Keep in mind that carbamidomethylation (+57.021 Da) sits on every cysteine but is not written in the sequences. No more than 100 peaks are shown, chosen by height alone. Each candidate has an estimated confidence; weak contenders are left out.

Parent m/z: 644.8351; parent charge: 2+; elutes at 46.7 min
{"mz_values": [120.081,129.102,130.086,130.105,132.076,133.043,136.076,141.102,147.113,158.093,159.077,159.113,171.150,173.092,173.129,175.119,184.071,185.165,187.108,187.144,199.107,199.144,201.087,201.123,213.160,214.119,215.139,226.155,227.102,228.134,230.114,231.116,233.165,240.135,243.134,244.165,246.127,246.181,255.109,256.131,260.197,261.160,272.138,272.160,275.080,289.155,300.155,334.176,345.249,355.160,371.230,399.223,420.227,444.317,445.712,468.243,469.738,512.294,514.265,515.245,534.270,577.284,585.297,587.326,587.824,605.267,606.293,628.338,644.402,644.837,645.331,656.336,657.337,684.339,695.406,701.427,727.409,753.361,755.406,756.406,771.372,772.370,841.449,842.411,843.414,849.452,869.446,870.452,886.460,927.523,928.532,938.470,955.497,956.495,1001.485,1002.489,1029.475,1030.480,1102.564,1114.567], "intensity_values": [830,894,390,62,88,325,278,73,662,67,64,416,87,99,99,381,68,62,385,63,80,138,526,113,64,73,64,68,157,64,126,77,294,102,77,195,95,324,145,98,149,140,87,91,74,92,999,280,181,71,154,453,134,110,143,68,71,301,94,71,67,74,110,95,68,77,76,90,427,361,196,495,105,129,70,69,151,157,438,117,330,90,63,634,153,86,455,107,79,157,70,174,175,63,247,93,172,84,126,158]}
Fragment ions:
* 147.113 = y1
* 260.197 = y2
* 420.227 = y3
* 534.270 = y4
* 587.326 = y10++
* 272.138 = b2
* 514.265 = b4
* 585.297 = b5
* 656.336 = b6
* 755.406 = b7
* 869.446 = b8
* 1029.475 = b9
* 515.245 = b9++
* 129.102 = y1-H2O
* 130.086 = y1-NH3
* 886.460 = y8-H2O
* 255.109 = b2-NH3
* 628.338 = a6
* 727.409 = a7
* 841.449 = a8
* 1001.485 = a9
* 644.837 = prec++
* 133.043 = imm. C(cam)
* 130.105 = y1-H2O isotope
* 587.824 = y10++ isotope
* 657.337 = b6 isotope
* 756.406 = b7 isotope
* 870.452 = b8 isotope
* 1002.489 = a9 isotope
* 1030.480 = b9 isotope
Peptide: DRIEAAVNCLK
Confidence: almost certain
PTMs: only the fixed ones | Theoretical neutral mass: 1287.6605 Da | Mass error: -3.8 ppm | Cleavages seen: 9 of 10 | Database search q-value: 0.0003 | From protein: SanA protein, putative (TDE_2333, Q73K87) | Protein's organism: Treponema denticola | Measured neutral mass: 1287.656 Da | Order not shown by the fragments: I3-E4

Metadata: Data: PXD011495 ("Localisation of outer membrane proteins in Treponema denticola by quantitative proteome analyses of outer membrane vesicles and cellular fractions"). Species sampled: Treponema denticola ATCC 35405. The sample was digested using trypsin. What were the spectra measured on? Q Exactive.